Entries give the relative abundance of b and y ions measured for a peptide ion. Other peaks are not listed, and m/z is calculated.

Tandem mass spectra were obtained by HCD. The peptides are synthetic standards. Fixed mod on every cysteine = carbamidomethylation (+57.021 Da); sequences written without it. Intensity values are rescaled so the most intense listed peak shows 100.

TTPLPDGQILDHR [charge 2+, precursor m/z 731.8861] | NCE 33
175.119 10 y1
203.103 11 b2
300.155 8 b3
312.178 39 y2
413.239 5 b4
419.730 4 y7^2
427.205 7 y3
477.244 3 y8^2
525.770 99 y9^2
540.289 10 y4
582.312 9 y10^2
630.838 20 y11^2
653.373 8 y5
681.362 3 y12^2
781.432 2 y6
838.453 26 y7
953.480 11 y8
1050.533 100 y9
1163.617 7 y10
1260.670 18 y11

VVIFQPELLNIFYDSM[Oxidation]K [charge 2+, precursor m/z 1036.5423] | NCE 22
199.144 20 b2
312.228 26 b3
381.180 3 y3
459.297 11 b4
496.207 4 y4
587.355 20 b5
659.271 6 y5
743.368 17 y12^2
806.339 11 y6
807.398 5 y13^2
813.451 2 b7
880.932 6 y14^2
919.423 3 y7
926.535 4 b8
937.474 5 y15^2
1033.466 12 y8
1039.619 3 b9
1146.550 8 y9
1259.634 4 y10
1266.746 3 b11
1388.677 2 y11
1485.729 100 y12
1613.788 9 y13
1760.856 7 y14

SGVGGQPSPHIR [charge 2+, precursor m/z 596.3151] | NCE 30
175.119 6 y1
244.129 7 b3
288.203 2 y2
301.151 5 b4
353.703 7 y6^2
358.172 2 b5
474.754 9 y9^2
486.231 9 b6
522.315 10 y4
524.288 4 y10^2
552.799 1 y11^2
609.347 5 y5
706.399 100 y6
834.458 6 y7
891.480 10 y8
948.501 28 y9

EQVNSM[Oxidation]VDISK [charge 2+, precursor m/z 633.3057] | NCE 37
147.113 60 y1
234.145 100 y2
258.108 88 b2
347.229 49 y3
357.177 26 b3
462.256 63 y4
561.324 35 y5
708.360 14 y6
795.392 35 y7
909.435 40 y8
1008.503 18 y9